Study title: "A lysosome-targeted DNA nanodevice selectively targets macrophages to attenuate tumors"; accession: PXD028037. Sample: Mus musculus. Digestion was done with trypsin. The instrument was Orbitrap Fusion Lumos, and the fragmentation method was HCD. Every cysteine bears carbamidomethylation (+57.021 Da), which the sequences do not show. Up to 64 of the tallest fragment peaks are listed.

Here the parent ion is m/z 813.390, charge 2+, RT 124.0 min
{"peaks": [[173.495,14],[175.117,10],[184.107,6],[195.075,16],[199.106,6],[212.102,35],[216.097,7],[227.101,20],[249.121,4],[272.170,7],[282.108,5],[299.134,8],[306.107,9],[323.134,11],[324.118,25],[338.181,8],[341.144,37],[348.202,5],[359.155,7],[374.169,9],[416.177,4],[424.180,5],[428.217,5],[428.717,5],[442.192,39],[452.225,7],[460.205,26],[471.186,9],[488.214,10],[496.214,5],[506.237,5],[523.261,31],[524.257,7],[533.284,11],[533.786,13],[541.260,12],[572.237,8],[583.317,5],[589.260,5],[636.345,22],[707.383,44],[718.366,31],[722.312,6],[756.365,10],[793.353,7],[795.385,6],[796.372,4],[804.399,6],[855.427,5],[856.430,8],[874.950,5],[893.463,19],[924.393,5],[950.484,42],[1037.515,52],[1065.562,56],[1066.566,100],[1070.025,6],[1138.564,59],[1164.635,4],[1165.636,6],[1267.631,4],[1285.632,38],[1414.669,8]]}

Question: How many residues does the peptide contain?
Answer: It has 14 residues.

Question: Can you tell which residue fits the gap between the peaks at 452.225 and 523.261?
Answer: Delta = 71.036; match: alanine (A) (residue mass 71.037).

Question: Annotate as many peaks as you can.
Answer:
y1 +R 175.117
y2 +Y 338.181
y3 +N 452.225
y4 +A 523.261
y5 +I 636.345
y6 +A 707.383
y7 +W 893.463
y8 +G 950.484
y9 +S 1037.515
y10 +T 1138.564
y11 +F 1285.632
y12 +E 1414.669
y13^2 +P 756.365
b2 +NP 212.102
b3 +E 341.144
b4 +F 488.214
b5 +T 589.260
y4-17 506.237
y11-18 1267.631
b2-17 195.075
b3-18 323.134
b3-17 324.118
b4-17 471.186
b5-17 572.237
a2 184.107
internal-PE-28 199.106
internal-PE 227.101
internal-FT 249.121
internal-PEF 374.169

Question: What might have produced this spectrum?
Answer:
1) NPEFTSGWAIANYR	near certain, 99%

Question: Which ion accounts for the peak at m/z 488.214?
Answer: m/z 488.214 is identified as b4, representing the first 4 residues (NPEF), charge 1+.

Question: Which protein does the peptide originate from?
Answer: Ifit2 protein (Ifit2, Q6GTM0), residues 171 to 184.